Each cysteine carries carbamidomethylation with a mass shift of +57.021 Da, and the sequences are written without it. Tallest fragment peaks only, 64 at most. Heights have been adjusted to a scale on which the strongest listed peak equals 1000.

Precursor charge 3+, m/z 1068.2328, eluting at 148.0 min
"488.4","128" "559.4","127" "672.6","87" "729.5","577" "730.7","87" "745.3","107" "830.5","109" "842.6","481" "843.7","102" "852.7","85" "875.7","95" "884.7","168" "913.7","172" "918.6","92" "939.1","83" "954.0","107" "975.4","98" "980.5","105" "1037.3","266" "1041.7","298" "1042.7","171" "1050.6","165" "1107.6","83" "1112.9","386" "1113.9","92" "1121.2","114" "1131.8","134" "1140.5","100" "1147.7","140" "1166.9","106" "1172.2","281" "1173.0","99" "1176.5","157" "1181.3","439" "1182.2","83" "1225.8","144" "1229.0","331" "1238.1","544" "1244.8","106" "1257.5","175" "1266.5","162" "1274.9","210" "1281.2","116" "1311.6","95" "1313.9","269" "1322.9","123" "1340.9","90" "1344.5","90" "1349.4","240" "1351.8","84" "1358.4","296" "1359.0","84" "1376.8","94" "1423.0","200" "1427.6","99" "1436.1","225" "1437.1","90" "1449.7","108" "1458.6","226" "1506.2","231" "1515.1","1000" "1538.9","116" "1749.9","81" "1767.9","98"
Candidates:
#1 YDATWADLPTKFEAGTPLIAQAIGLAEAIR	0.99
Theoretical neutral mass: 3201.6710 Da | Bond coverage: 16 of 29 | Organism: Staphylococcus aureus | Precursor neutral mass: 3201.677 Da | Order taken from the database: Y1-A3, W5-E13, A14-T16, P17-L18
Assigned peaks:
"488.4","128"(y4) "559.4","127"(y5) "672.6","87"(y6) "729.5","577"(y7) "730.7","87"(y7 M+1) "745.3","107"(none) "830.5","109"(none) "842.6","481"(y8) "843.7","102"(y8 M+1) "852.7","85"(none) "875.7","95"(b16-H2O 2+) "884.7","168"(b16 2+) "913.7","172"(y9) "918.6","92"(y26 3+ or b8-H2O) "939.1","83"(none) "954.0","107"(none) "975.4","98"(none) "980.5","105"(none) "1037.3","266"(b19-H2O 2+) "1041.7","298"(y10) "1042.7","171"(y10 M+1) "1050.6","165"(none) "1107.6","83"(none) "1112.9","386"(y11) "1113.9","92"(y11 M+1) "1121.2","114"(none) "1131.8","134"(none) "1140.5","100"(none) "1147.7","140"(none) "1166.9","106"(none) "1172.2","281"(b22-H2O 2+) "1173.0","99"(none) "1176.5","157"(none) "1181.3","439"(b22 2+) "1182.2","83"(none) "1225.8","144"(y12) "1229.0","331"(b23-H2O 2+) "1238.1","544"(b23 2+) "1244.8","106"(b11-H2O) "1257.5","175"(b24-H2O 2+) "1266.5","162"(b24 2+) "1274.9","210"(y25-H2O 2+) "1281.2","116"(none) "1311.6","95"(none) "1313.9","269"(b25-H2O 2+) "1322.9","123"(b25 2+) "1340.9","90"(none) "1344.5","90"(none) "1349.4","240"(b26-H2O 2+) "1351.8","84"(none) "1358.4","296"(b26 2+) "1359.0","84"(none) "1376.8","94"(y26 2+) "1423.0","200"(b27 2+) "1427.6","99"(y27 2+) "1436.1","225"(y14) "1437.1","90"(y14 M+1) "1449.7","108"(none) "1458.6","226"(b28 2+) "1506.2","231"(none) "1515.1","1000"(b29 2+) "1538.9","116"(b13) "1749.9","81"(b16-H2O) "1767.9","98"(b16)

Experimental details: The sample was prepared from Staphylococcus aureus subsp. aureus str. Newman. Peptides were generated by digestion with trypsin. Ion dissociation was performed by CID. Expect fragment mass errors of up to 0.5 m/z.